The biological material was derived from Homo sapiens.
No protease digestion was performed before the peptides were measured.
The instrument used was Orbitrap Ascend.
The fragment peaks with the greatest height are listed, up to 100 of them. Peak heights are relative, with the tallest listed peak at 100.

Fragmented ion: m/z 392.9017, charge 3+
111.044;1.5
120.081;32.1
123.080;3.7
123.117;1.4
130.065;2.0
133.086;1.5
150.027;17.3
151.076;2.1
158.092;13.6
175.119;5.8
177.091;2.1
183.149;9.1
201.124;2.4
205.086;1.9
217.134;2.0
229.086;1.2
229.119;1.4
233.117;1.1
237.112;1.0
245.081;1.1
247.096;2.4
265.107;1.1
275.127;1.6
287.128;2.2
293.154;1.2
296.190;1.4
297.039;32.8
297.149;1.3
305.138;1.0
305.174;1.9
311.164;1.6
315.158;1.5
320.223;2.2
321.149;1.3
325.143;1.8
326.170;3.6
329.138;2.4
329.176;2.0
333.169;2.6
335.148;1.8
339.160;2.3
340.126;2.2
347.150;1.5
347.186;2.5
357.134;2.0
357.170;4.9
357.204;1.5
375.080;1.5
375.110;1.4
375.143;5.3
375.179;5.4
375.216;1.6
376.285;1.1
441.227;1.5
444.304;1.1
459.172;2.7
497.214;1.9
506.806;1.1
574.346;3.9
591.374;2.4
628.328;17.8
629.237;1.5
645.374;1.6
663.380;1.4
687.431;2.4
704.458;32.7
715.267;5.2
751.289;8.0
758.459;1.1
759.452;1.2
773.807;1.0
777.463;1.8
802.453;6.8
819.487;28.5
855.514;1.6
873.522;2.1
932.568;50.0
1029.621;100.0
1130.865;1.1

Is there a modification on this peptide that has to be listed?
No, none to report.

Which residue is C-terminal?
R (arginine).

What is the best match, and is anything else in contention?
FPIDIFIRR, firm

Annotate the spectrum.
120.081: F immonium; 158.092: y(1)-NH3+; 175.119: y(1)+; 201.124: internal ID-CO; 217.134: a(2)+; 229.119: internal ID; 296.190: y(4)++; 326.170: internal PID; 444.304: y(3)+; 506.806: y(8)-NH3++; 574.346: y(4)-NH3+; 591.374: y(4)+; 687.431: y(5)-NH3+; 704.458: y(5)+; 802.453: y(6)-NH3+; 819.487: y(6)+; 932.568: y(7)+; 1029.621: y(8)+

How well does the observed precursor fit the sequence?
Calculated m/z 392.9011 implies an error of +1.5 ppm.

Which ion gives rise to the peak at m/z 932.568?
At m/z 932.568 the ion is y(7)+, which denotes the last 7 residues (IDIFIRR), charge 1+.

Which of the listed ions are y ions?
y1, y3, y4, y5, y6, y7 and y8.

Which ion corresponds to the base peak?
The ion y(8)+ gives the peak at m/z 1029.621; it corresponds to the last 8 residues (PIDIFIRR), charge 1+.